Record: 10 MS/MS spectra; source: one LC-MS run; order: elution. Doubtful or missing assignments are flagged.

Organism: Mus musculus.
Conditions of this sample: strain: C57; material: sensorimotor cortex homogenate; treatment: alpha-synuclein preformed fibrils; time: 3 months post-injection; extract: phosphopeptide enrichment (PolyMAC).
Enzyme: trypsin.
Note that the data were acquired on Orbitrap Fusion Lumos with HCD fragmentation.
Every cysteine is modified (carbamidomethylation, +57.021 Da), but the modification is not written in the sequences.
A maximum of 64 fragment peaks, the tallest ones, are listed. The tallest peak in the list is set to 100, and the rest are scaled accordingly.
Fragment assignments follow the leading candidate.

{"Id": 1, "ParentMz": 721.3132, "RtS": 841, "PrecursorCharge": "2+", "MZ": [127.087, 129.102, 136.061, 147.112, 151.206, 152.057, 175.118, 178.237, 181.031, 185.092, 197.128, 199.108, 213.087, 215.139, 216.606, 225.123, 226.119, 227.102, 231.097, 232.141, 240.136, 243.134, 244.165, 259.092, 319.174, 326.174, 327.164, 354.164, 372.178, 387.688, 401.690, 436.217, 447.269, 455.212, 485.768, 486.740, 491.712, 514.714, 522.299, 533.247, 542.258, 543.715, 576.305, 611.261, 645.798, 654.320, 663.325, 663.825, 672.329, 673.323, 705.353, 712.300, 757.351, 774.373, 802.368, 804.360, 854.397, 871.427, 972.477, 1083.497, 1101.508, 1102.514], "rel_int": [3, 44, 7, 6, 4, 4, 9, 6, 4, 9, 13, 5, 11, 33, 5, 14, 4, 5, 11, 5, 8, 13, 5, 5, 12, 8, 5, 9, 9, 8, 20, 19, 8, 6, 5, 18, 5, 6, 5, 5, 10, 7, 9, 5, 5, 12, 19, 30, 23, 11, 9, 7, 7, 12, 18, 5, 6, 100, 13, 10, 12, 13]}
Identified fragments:
m/z 175.118: y(1) +R
m/z 232.141: y(2) +G
m/z 319.174: y(3) +S
m/z 447.269: y(4) +K
m/z 576.305: y(5) +E
m/z 705.353: y(6) +E
m/z 243.134: b(2) +EL
m/z 372.178: b(3) +E
m/z 774.373: y(7)-H3PO4
m/z 387.688: y(7)-H3PO4^2+
m/z 871.427: y(8)-H3PO4
m/z 436.217: y(8)-H3PO4^2+
m/z 972.477: y(9)-H3PO4
m/z 486.740: y(9)-H3PO4^2+
m/z 1101.508: y(10)-H3PO4
m/z 225.123: b(2)-H2O
m/z 354.164: b(3)-H2O
m/z 455.212: b(4)-H2O
m/z 215.139: a(2)
m/z 672.329: prec-H3PO4^2+
m/z 712.300: prec-H2O^2+
m/z 199.108: int TP
m/z 213.087: int ET-H2O
m/z 231.097: int ET
m/z 259.092: int EE
m/z 1102.514: y(10)-H3PO4 13C
Assignment: ELETPS(+79.97)EEKSGR
Chance of being right: 99%
Next best: none close
Monoisotopic mass: 1440.6134 Da
Precursor error: -1.1 ppm
Backbone bonds with an ion: 8 of 11

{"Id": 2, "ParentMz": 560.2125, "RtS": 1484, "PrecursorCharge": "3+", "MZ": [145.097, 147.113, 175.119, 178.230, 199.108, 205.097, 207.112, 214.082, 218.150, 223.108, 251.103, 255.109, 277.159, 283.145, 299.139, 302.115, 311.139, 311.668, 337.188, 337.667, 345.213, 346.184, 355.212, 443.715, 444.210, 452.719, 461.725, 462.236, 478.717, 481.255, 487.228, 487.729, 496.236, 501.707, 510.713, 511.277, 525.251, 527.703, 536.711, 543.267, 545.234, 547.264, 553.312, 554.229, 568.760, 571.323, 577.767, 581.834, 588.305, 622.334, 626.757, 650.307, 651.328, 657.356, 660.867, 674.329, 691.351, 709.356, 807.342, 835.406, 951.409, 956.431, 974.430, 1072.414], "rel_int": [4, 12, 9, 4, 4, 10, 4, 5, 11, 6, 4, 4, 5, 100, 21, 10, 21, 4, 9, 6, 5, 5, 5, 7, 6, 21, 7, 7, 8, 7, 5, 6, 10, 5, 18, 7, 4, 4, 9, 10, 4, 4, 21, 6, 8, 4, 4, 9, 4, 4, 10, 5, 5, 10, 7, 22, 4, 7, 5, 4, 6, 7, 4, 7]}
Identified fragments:
m/z 147.113: y(1) +K
m/z 218.150: y(2) +A
m/z 355.212: y(3) +H
m/z 553.312: y(5) +PT
m/z 277.159: y(5)^2+
m/z 807.342: y(7) +SS(+79.97)
m/z 951.409: y(9) +GS
m/z 311.139: b(2) +FY
m/z 622.334: y(6)-H3PO4
m/z 311.668: y(6)-H3PO4^2+
m/z 709.356: y(7)-H3PO4
m/z 510.713: y(10)-H3PO4^2+
m/z 554.229: y(11)-H3PO4^2+
m/z 283.145: a(2)
Assignment: FYYSS(+79.97)GSSS(+79.97)PTHAK
Chance of being right: 75%
Next best: FYYSSGS(+79.97)SS(+79.97)PTHAK - 15%
The doubt is over which residue is modified.

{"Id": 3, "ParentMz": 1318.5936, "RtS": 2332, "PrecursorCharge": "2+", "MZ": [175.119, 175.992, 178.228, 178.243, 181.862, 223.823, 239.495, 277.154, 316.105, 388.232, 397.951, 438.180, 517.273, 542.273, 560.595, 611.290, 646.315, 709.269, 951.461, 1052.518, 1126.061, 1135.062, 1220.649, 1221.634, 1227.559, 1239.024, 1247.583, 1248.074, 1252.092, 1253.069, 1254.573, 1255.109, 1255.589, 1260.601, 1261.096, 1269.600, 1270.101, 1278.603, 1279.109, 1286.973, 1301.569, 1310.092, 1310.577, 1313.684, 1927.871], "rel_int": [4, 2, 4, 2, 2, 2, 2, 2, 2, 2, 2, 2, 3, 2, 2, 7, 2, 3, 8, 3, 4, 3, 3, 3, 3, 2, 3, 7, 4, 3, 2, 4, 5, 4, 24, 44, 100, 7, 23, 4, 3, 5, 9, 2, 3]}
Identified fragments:
m/z 175.119: y(1) +R
m/z 388.232: y(3) +NV
m/z 517.273: y(4) +E
m/z 646.315: y(5) +E
m/z 951.461: y(8) +PAH
m/z 1052.518: y(9) +T
m/z 542.273: b(5)
m/z 709.269: b(6) +S(+79.97)
m/z 1253.069: y(22)-NH3^2+
m/z 611.290: b(6)-H3PO4
m/z 1269.600: prec-H3PO4^2+
m/z 1310.092: prec-NH3^2+
m/z 1270.101: prec-H3PO4^2+ 13C
Assignment: NSSPRS(+79.97)PTNSSEIFTPAHEENVR
Chance of being right: 80%
Next best: NSS(+79.97)PRSPTNSSEIFTPAHEENVR - 5%
The doubt is over which residue is modified.

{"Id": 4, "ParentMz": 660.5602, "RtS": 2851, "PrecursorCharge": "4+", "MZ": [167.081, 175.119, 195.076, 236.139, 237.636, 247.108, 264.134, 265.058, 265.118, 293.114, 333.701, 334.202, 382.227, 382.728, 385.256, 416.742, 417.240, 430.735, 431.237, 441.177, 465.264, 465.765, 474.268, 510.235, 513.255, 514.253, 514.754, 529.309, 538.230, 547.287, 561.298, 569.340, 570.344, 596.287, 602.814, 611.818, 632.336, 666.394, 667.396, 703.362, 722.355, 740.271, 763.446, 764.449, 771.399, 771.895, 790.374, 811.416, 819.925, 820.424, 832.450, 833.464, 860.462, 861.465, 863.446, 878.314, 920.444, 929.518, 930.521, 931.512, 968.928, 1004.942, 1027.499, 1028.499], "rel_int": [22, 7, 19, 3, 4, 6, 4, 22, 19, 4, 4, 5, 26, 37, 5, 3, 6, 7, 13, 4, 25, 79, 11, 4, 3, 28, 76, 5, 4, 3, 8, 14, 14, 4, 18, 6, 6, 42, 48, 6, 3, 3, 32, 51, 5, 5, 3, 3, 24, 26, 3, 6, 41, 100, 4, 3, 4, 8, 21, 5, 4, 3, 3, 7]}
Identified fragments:
m/z 175.119: y(1) +R
m/z 474.268: y(4) +PTT
m/z 237.636: y(4)^2+
m/z 561.298: y(5) +S
m/z 632.336: y(6) +A
m/z 771.399: y(14)^2+
m/z 819.925: y(15)^2+ +P
m/z 863.446: y(16)^2+ +S
m/z 740.271: b(5)
m/z 968.928: b(16)^2+
m/z 811.416: y(15)-NH3^2+
m/z 513.255: b(4)-H3PO4
m/z 771.895: y(14)^2+ 13C
m/z 820.424: y(15)^2+ 13C
Assignment: T(+79.97)RSWESSSPVDRPELEAASPTTR
Chance of being right: 45%
Next best: TRS(+79.97)WESSSPVDRPELEAASPTTR - 30%; TRSWES(+79.97)SSPVDRPELEAASPTTR - 5%
The doubt is over which residue is modified.

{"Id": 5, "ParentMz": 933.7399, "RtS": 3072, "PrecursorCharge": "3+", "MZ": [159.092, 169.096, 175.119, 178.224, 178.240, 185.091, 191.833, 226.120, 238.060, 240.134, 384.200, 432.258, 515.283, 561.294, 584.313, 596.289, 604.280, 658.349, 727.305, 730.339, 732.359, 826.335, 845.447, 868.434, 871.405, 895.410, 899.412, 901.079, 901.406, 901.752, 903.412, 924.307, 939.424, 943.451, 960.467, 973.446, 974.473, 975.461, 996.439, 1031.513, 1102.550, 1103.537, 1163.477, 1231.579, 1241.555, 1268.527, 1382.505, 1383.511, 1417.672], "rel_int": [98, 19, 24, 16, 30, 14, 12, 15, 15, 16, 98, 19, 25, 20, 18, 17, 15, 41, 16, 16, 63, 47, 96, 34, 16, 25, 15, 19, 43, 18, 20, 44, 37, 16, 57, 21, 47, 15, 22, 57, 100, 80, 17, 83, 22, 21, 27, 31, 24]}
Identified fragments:
m/z 432.258: y(3) +ERK
m/z 561.294: y(4) +E
m/z 732.359: y(6) +GN
m/z 845.447: y(7) +L
m/z 960.467: y(8) +D
m/z 1031.513: y(9) +A
m/z 1102.550: y(10) +A
m/z 1231.579: y(11) +E
m/z 1417.672: y(12) +W
m/z 924.307: b(8)
m/z 1382.505: b(13)
m/z 943.451: y(8)-NH3
m/z 384.200: b(4)-H3PO4
m/z 596.289: b(6)-H3PO4
m/z 826.335: b(8)-H3PO4
m/z 939.424: b(9)-H3PO4
m/z 996.439: b(10)-H3PO4
m/z 901.079: prec-H3PO4^3+
m/z 159.092: imm(W)
m/z 901.406: prec-H3PO4^3+ 13C
m/z 1383.511: b(13) 13C
Assignment: RSAS(+79.97)PDDDLGSSNWEAADLGNEERK
Chance of being right: 85%
Next best: RS(+79.97)ASPDDDLGSSNWEAADLGNEERK - 15%
The doubt is over which residue is modified.
Monoisotopic mass: 2798.1781 Da
Precursor error: +7.1 ppm
Backbone bonds with an ion: 10 of 24

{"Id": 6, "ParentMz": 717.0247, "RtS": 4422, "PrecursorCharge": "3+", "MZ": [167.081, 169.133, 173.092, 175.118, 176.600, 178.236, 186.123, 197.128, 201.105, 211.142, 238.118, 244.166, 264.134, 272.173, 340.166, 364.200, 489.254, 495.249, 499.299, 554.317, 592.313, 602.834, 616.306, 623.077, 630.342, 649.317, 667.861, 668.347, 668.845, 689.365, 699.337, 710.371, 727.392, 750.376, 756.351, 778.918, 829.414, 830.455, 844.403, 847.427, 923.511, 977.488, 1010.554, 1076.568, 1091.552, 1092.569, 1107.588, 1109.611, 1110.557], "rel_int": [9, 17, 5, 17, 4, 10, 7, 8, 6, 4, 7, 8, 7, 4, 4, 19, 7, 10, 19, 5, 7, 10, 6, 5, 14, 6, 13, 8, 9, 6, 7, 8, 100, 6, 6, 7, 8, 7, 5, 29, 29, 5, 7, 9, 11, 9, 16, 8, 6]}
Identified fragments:
m/z 175.118: y(1) +R
m/z 499.299: y(5)
m/z 630.342: y(6) +M
m/z 727.392: y(7) +P
m/z 364.200: y(7)^2+
m/z 923.511: y(9) +PV
m/z 1010.554: y(10) +S
m/z 1107.588: y(11) +P
m/z 602.834: y(12)^2+ +P
m/z 778.918: y(16)^2+
m/z 710.371: y(7)-NH3
m/z 495.249: b(6)-H3PO4
m/z 592.313: b(7)-H3PO4
m/z 689.365: b(8)-H3PO4
m/z 847.427: b(10)-H3PO4
m/z 169.133: int PV-CO
m/z 197.128: int PV
m/z 211.142: int PL
Assignment: ASGPLS(+79.97)PPTGPPSPVPMGPAVR
Chance of being right: 85%
Next best: AS(+79.97)GPLSPPTGPPSPVPMGPAVR - 15%
The doubt is over which residue is modified.
Monoisotopic mass: 2148.0439 Da
Precursor error: +3.9 ppm
Backbone bonds with an ion: 9 of 21

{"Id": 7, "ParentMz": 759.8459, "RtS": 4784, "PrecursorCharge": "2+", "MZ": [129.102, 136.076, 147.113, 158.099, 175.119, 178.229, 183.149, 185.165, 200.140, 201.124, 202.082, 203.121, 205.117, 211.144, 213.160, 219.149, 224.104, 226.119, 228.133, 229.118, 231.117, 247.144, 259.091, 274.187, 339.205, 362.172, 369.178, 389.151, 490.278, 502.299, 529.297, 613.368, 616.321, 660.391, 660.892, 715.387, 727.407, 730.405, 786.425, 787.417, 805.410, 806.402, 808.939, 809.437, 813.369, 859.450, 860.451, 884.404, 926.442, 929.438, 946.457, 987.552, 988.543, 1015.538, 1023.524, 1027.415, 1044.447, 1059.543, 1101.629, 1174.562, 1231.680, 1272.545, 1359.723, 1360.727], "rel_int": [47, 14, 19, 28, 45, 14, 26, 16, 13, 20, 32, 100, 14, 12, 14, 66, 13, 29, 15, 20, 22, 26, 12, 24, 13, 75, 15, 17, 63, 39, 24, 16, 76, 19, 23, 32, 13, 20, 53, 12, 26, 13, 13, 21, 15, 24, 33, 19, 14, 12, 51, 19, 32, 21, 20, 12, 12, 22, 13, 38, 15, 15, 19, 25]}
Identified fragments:
m/z 175.119: y(1) +R
m/z 490.278: y(4) +PFA
m/z 813.369: y(7) +VGS(+79.97)
m/z 884.404: y(8) +A
m/z 1272.545: y(11) +DLC
m/z 247.144: b(2) +FV
m/z 362.172: b(3) +D
m/z 616.321: y(6)-H3PO4
m/z 715.387: y(7)-H3PO4
m/z 786.425: y(8)-H3PO4
m/z 946.457: y(9)-H3PO4
m/z 1027.415: y(9)-NH3
m/z 1059.543: y(10)-H3PO4
m/z 1174.562: y(11)-H3PO4
m/z 219.149: a(2)
m/z 228.133: int AVG
m/z 389.151: int DLC
Assignment: FVDLCAVGS(+79.97)PFAR
Chance of being right: 99%
Next best: none close
Monoisotopic mass: 1517.6738 Da
Precursor error: +2.3 ppm
Backbone bonds with an ion: 6 of 12
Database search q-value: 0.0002
Probably mixed in: MVNSNLASVEELKEIDVEVR/3 at m/z 758.73, with b(2) 231.117, y(2) 274.187, y(4) 502.299, y(6) 730.405, y(7) 859.450, y(8) 987.552

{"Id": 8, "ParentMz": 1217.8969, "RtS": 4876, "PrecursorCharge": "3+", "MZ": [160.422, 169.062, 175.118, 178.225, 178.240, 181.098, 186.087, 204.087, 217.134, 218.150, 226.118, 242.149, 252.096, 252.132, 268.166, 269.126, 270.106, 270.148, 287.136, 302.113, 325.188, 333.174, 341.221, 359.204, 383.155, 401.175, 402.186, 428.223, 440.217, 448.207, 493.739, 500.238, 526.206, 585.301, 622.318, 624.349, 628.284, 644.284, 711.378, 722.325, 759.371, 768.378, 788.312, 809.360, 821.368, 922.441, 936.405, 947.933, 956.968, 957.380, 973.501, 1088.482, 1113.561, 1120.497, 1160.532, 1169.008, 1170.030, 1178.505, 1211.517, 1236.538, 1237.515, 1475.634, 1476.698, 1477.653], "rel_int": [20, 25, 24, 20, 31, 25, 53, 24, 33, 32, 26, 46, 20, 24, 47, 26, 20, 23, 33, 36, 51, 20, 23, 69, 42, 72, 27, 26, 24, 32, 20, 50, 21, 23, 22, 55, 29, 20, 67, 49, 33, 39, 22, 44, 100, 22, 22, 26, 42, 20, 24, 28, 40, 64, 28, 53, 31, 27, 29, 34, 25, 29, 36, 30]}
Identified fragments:
m/z 175.118: y(1) +R
m/z 359.204: y(3) +PS
m/z 526.206: y(4) +S(+79.97)
m/z 722.325: y(6) +PV
m/z 809.360: y(7) +S
m/z 922.441: y(8) +I
m/z 1211.517: y(11) +SSD
m/z 1475.634: y(13) +TY
m/z 973.501: b(10)
m/z 428.223: y(4)-H3PO4
m/z 624.349: y(6)-H3PO4
m/z 711.378: y(7)-H3PO4
m/z 1113.561: y(11)-H3PO4
m/z 821.368: y(15)-H3PO4^2+
m/z 759.371: b(8)-H2O
m/z 268.166: int PGL
m/z 325.188: int PVQ
m/z 440.217: int PVQD
Assignment: SSPGLYTAPVQDSLQPTAVS(+79.97)PTYSSDISPVS(+79.97)PSR
Chance of being right: 75%
Next best: SSPGLYTAPVQDSLQPTAVSPTY(+79.97)SSDISPVS(+79.97)PSR - 5%
The doubt is over which residue is modified.

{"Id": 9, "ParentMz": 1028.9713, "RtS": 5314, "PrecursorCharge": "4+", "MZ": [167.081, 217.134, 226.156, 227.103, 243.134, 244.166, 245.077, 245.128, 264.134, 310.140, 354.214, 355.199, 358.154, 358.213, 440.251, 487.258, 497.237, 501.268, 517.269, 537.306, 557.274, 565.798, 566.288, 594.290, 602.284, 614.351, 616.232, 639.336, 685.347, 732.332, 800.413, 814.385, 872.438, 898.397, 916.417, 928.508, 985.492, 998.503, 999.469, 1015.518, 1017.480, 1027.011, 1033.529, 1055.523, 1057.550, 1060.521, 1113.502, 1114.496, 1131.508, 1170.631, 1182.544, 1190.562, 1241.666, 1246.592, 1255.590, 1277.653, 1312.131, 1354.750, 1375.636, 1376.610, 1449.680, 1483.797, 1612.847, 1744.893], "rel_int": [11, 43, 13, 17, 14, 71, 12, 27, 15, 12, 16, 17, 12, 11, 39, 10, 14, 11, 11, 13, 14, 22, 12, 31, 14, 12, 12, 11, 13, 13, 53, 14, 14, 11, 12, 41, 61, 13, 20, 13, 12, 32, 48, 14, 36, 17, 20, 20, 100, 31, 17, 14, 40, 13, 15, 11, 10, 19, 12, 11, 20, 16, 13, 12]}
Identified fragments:
m/z 244.166: y(2) +PK
m/z 501.268: y(4) +EQ
m/z 614.351: y(5) +L
m/z 800.413: y(7) +GE
m/z 928.508: y(8) +K
m/z 1057.550: y(9) +E
m/z 1170.631: y(10) +L
m/z 1241.666: y(11) +A
m/z 1354.750: y(12) +L
m/z 1483.797: y(13) +E
m/z 1612.847: y(14) +E
m/z 872.438: y(15)^2+ +M
m/z 985.492: y(17)^2+ +PE
m/z 732.332: b(6)
m/z 916.417: b(8) +PS
m/z 1131.508: b(10) +TN
m/z 1375.636: b(12) +PF
m/z 226.156: y(2)-H2O
m/z 354.214: y(3)-H2O
m/z 355.199: y(3)-NH3
m/z 1027.011: y(18)-H3PO4^2+
m/z 1182.544: y(20)-NH3^2+
m/z 440.251: b(4)-H3PO4
m/z 537.306: b(5)-H3PO4
m/z 358.154: b(6)-NH3^2+
m/z 898.397: b(8)-H2O
m/z 1033.529: b(10)-H3PO4
m/z 1113.502: b(10)-H2O
m/z 517.269: b(10)-H3PO4^2+
m/z 565.798: b(11)-H3PO4^2+
m/z 1277.653: b(12)-H3PO4
m/z 639.336: b(12)-H3PO4^2+
m/z 217.134: int PF-CO
m/z 227.103: int PE
m/z 243.134: int LE
m/z 245.077: int ED
m/z 245.128: int PF
m/z 358.213: int PFL
m/z 487.258: int PFLE
m/z 497.237: int PPSTN
m/z 594.290: int PPPSTN
m/z 602.284: int PFLED
m/z 616.232: int PEMEE
m/z 1114.496: b(10)-H2O 13C
Assignment: KLES(+79.97)PPPSTNPFLEDETT(+79.97)PEMEELALEKGELEQPK
Chance of being right: 95%
Next best: none close
Monoisotopic mass: 4111.8514 Da
Precursor error: +1.1 ppm
Backbone bonds with an ion: 17 of 34

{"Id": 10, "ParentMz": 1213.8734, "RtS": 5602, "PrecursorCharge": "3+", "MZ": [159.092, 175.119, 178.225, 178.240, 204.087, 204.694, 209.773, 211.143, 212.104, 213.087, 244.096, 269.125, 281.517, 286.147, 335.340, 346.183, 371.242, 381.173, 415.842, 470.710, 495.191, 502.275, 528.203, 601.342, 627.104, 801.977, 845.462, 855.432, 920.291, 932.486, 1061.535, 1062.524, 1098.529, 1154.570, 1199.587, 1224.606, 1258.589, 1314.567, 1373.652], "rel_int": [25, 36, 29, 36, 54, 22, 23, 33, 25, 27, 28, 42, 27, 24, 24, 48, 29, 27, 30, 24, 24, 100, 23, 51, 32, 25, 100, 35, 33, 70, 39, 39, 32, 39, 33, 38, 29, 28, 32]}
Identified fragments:
m/z 175.119: y(1) +R
m/z 346.183: y(3) +GN
m/z 502.275: y(5) +GV
m/z 601.342: y(6) +V
m/z 845.462: y(8) +PF
m/z 932.486: y(9) +S
m/z 1061.535: y(10) +E
m/z 1224.606: y(11) +Y
m/z 286.147: b(2) +ER
m/z 855.432: b(7)
m/z 269.125: b(2)-NH3
Assignment: ERPPFIDLET(+79.97)FNAGSDAGSDSEYESPFVGVGNR
Chance of being right: 25%
Next best: ERPPFIDLETFNAGS(+79.97)DAGSDSEYESPFVGVGNR - 20%; ERPPFIDLETFNAGSDAGS(+79.97)DSEYESPFVGVGNR - 20%; ERPPFIDLETFNAGSDAGSDS(+79.97)EYESPFVGVGNR - 20%
The doubt is over which residue is modified.